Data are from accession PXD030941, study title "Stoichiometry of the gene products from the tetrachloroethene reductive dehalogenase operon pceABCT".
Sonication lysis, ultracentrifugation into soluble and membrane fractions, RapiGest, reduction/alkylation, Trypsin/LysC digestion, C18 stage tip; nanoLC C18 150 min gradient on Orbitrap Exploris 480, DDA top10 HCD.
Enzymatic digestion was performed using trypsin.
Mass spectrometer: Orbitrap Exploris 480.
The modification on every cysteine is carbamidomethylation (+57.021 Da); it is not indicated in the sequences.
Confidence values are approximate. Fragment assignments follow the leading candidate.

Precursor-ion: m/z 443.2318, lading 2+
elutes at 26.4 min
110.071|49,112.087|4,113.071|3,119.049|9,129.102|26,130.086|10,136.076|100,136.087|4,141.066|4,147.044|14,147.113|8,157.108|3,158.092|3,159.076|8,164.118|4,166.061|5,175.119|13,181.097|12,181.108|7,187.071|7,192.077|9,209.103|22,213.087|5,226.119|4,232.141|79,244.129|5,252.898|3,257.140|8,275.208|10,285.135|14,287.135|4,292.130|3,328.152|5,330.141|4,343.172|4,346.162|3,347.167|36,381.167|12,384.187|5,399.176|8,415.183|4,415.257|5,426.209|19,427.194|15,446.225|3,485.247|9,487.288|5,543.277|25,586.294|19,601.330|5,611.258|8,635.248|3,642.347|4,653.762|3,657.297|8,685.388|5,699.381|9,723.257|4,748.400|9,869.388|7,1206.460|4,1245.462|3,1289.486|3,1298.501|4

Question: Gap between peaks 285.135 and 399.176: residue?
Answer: The observed gap, 114.041, agrees with the residue mass of asparagine (N), 114.043.

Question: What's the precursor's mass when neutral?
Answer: The m/z less the proton mass (1.00728), all multiplied by 2, is 884.449 Da.

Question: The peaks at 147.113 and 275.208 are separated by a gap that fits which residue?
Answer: gap=128.095; residue=lysine (K); residue mass=128.095

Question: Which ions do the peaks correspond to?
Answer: 147.113 y1 +K, 275.208 y2 +K, 487.288 y4 +PD, 601.330 y5 +N, 748.400 y6 +F, 285.135 b2 +HF, 399.176 b3 +N, 611.258 b5 +PD, 129.102 y1-H2O, 130.086 y1-NH3, 381.167 b3-H2O, 257.140 a2, 110.071 imm H

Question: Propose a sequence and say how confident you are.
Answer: HFNPDKK (very strong)